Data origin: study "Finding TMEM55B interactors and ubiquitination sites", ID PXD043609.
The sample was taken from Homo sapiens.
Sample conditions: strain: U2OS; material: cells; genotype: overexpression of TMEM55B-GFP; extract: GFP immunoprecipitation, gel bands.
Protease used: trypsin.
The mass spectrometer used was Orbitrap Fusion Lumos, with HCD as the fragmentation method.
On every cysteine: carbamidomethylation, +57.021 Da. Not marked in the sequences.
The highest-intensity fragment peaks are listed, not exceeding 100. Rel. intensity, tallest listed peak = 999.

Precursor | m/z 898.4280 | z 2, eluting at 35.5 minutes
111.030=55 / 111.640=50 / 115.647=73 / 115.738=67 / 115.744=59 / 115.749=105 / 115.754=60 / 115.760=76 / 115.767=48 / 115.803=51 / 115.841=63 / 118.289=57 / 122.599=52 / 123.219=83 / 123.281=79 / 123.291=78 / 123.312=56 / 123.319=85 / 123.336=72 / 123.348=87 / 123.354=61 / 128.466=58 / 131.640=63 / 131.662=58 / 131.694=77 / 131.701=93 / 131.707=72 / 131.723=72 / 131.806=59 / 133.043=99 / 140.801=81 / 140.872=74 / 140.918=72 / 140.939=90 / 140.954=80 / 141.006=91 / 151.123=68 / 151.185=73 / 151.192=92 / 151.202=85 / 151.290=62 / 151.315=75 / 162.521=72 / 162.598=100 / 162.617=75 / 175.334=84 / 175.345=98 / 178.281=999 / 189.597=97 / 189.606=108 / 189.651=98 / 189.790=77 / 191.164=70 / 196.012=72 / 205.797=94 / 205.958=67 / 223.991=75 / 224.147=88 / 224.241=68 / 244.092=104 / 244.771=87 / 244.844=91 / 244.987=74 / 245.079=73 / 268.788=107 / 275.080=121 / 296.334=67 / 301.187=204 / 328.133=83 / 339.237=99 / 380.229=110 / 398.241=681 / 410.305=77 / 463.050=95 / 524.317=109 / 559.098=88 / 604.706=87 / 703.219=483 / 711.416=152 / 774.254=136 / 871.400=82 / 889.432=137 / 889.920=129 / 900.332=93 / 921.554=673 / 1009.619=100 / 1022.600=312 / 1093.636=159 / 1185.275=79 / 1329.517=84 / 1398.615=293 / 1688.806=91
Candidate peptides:
1. CGVCN[Ammonia-loss]EATPIKNAPPGK (doubtful)
Measured neutral mass: 1794.841 Da
Fragment matches:
ion	m/z
y3	301.187
y4	398.241
y7	711.416
y9	921.554
y10	1022.600
y11	1093.636
b6	703.219
b7	774.254
b13	1398.615
y4-H2O	380.229
a1	133.043
parent-NH3^2	889.920
PIK internal	339.237
PIKNA internal	524.317